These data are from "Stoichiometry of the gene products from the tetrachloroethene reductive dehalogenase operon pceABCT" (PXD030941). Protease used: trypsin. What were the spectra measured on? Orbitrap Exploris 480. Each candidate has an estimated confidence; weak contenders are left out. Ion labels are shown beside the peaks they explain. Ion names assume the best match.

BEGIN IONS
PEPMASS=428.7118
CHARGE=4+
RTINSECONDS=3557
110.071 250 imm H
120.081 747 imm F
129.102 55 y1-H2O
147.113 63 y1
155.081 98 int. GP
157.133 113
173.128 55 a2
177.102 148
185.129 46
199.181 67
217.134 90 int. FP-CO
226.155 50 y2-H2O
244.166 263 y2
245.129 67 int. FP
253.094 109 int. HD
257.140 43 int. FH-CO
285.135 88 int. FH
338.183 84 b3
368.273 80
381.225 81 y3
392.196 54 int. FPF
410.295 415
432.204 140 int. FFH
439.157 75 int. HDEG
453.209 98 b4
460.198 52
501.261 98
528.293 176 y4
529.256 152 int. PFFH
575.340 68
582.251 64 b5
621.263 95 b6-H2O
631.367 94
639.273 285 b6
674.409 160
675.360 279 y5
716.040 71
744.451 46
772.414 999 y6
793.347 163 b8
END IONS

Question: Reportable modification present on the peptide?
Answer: No, none.

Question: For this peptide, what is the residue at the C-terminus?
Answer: That is lysine (K).

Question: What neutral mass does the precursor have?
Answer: 1710.818 Da. Working: subtract the proton mass 1.00728 from the m/z, then multiply by 4.

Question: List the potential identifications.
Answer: SLHDEGPGFPFFHPK - very strong

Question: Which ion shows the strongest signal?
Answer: m/z 772.414 is identified as y6, representing the last 6 residues (PFFHPK), charge 1+.

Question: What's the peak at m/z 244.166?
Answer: It is y2 at m/z 244.166: the last 2 residues (PK), charge 1+.

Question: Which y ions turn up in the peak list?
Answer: y1, y2, y3, y4, y5 and y6.

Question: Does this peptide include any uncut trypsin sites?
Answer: None were missed.